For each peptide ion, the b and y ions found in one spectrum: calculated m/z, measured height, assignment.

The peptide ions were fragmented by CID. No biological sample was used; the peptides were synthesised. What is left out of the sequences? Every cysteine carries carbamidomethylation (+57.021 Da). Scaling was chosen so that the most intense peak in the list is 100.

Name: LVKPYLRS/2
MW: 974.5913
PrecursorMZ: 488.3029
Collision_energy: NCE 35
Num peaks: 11
213.160 3 b2
318.179 2 y5++
341.255 1 b3
375.235 1 y3
382.227 69 y6++
431.761 4 y7++
435.782 4 b7++
438.307 1 b4
538.298 3 y4
635.351 100 y5
763.446 15 y6

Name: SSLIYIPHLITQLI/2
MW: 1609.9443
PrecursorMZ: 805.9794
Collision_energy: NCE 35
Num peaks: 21
288.155 3 b3
401.239 3 b4
474.292 7 y4
564.303 17 b5
587.376 3 y5
605.863 7 y10++
662.405 10 y11++
677.387 20 b6
683.890 30 b12++
700.460 10 y6
718.947 7 y12++
740.432 100 b13++
762.463 7 y13++
774.440 13 b7
934.572 33 y8
1024.583 3 b9
1047.656 17 y9
1137.667 17 b10
1210.719 20 y10
1238.714 7 b11
1366.773 10 b12

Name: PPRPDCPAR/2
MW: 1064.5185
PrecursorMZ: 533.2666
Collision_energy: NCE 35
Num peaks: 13
175.119 5 y1
309.637 1 y5++
343.209 4 y3
351.214 6 b3
410.692 1 b7++
436.214 22 y7++
446.211 2 b8++
484.740 12 y8++
503.239 100 y4
563.294 83 b5
715.319 16 y6
723.324 1 b6
891.414 13 b8

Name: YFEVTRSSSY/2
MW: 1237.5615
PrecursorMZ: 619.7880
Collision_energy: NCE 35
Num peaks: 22
182.081 5 y1
269.113 21 y2
311.139 51 b2
356.145 3 y3
440.182 31 b3
442.219 1 b7++
443.177 8 y4
464.722 2 y8++
485.735 3 b8++
529.251 12 b9++
538.256 4 y9++
539.250 28 b4
599.278 22 y5
640.298 4 b5
700.326 64 y6
796.399 25 b6
799.394 54 y7
883.431 11 b7
928.437 100 y8
970.463 31 b8
1057.495 22 b9
1075.505 6 y9

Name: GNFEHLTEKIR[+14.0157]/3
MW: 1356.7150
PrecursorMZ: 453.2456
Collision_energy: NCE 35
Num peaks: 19
172.072 9 b2
189.135 2 y1
215.660 2 y3++
280.182 1 y4++
302.219 11 y2
319.140 3 b3
330.706 7 y5++
387.248 6 y6++
430.314 7 y3
455.777 8 y7++
520.298 38 y8++
528.759 1 b9++
559.356 4 y4
585.242 11 b5
593.833 100 y9++
660.404 7 y5
698.326 1 b6
773.488 3 y6
928.416 1 b8